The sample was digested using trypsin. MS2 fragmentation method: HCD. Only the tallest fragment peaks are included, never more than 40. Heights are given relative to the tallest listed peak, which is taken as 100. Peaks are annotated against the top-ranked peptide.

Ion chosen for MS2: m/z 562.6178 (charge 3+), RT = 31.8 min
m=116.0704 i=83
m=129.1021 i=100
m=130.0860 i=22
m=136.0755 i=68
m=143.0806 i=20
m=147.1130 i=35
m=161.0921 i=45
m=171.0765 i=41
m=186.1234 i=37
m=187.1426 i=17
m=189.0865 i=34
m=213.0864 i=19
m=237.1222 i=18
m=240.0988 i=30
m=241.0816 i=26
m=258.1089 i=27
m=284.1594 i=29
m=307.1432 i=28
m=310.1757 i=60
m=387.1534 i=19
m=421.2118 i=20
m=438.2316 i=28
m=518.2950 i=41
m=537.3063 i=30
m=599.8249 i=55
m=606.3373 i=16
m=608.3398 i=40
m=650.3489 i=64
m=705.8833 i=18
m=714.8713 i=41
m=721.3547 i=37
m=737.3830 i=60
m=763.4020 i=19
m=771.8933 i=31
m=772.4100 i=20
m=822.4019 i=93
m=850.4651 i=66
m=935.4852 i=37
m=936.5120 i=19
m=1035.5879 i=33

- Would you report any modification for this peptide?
  Yes. On the peptide: acetylation on the N-terminus.

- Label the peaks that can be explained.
  116.0704 (a1) | 129.1021 (y1-H2O) | 130.0860 (y1-NH3) | 136.0755 (Y immonium) | 147.1130 (y1) | 186.1234 (int. GK) | 240.0988 (b2-H2O) | 241.0816 (b2-NH3) | 258.1089 (b2) | 310.1757 (y2) | 387.1534 (b3) | 421.2118 (y3-NH3) | 438.2316 (y3) | 518.2950 (y9++) | 537.3063 (y4) | 599.8249 (y10++) | 608.3398 (y5) | 650.3489 (y11++) | 714.8713 (y12++) | 737.3830 (y6) | 771.8933 (y13++) | 850.4651 (y7) | 1035.5879 (y9)

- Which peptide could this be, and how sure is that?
  [+42.0106]-TNETYGKLEAVQYK
How sure: 99%
Close rivals: none